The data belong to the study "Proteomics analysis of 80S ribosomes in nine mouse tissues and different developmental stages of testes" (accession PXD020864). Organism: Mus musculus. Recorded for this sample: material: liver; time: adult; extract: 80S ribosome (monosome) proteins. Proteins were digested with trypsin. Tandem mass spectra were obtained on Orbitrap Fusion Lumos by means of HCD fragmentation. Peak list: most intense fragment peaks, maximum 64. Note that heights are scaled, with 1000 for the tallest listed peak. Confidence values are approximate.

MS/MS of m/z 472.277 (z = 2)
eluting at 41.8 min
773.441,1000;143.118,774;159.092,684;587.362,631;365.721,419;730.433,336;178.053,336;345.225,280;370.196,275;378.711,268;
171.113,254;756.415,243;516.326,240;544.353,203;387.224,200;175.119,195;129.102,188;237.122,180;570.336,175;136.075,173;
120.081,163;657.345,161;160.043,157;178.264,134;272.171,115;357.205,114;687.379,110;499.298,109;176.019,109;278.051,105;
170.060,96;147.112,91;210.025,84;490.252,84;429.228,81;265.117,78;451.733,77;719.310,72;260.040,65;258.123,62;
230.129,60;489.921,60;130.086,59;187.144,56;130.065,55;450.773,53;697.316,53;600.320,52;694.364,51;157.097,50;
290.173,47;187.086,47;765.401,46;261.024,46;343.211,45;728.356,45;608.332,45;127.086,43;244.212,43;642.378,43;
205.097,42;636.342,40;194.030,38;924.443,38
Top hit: AVWAK(+43.01)GIR, high
PTMs: carbamylation on K5
Calculated monoisotopic mass: 942.5399 Da
Share of listed intensity explained: 51%
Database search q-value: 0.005
Source protein: Large ribosomal subunit protein eL31 (Rpl31, P62900)
Measured neutral mass: 942.539 Da
Stretches of unproven order: A1-V2, G6-I7
Peaks accounted for:
ion	m/z
a2	143.118
immonium W	159.092
b2	171.113
y1	175.119
int(WA-CO)	230.129
int(WA)	258.123
y3	345.225
y6-NH3^2	378.711
y6^2	387.224
int(WAK(+43.01))	429.228
y4-NH3	499.298
y4	516.326
y5-NH3	570.336
y5	587.362
y6-NH3	756.415
y6	773.441